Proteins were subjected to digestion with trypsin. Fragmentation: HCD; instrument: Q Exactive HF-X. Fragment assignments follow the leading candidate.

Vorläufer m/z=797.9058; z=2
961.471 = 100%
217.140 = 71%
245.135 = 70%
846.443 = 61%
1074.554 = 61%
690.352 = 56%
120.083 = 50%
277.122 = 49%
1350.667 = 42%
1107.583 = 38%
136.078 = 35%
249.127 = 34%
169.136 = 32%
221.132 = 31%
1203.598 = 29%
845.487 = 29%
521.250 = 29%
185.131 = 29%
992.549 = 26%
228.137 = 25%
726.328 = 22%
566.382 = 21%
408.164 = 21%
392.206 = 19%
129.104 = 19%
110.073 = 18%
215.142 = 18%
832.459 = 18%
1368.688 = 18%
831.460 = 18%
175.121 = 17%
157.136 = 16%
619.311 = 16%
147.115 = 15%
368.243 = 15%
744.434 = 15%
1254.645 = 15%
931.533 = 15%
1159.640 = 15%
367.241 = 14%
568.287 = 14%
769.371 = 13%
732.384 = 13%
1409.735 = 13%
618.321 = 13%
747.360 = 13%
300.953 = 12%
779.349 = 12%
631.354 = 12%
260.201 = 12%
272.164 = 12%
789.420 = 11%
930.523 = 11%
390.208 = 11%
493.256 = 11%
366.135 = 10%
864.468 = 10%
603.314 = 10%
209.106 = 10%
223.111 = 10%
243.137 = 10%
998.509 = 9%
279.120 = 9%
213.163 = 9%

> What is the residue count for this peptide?
Residues: 14.

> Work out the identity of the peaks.
961.47 y9 | 217.14 a2 | 245.14 b2 | 846.44 y8 | 1074.55 y10 | 690.35 y6 | 120.08 F immonium | 277.12 internal FE | 1350.67 y12 | 249.13 internal FE-CO | 1203.60 y11 | 521.25 b4 | 408.16 internal MFE | 392.21 b3 | 215.14 internal EI-CO | 175.12 y1 | 789.42 y7 | 390.21 internal FEI | 493.26 a4 | 603.31 y5 | 243.14 internal EI | 279.12 internal MF

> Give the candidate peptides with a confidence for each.
IMFEIDGVSEEVAR, confident
Looks chimeric with: LNNFDFTIEEVVR (2+), giving 228.14 b2 | 631.35 y5 | 744.43 y6 | 845.49 y7 | 992.55 y8 | 1107.58 y9 | 1254.65 y10 | 1368.69 y11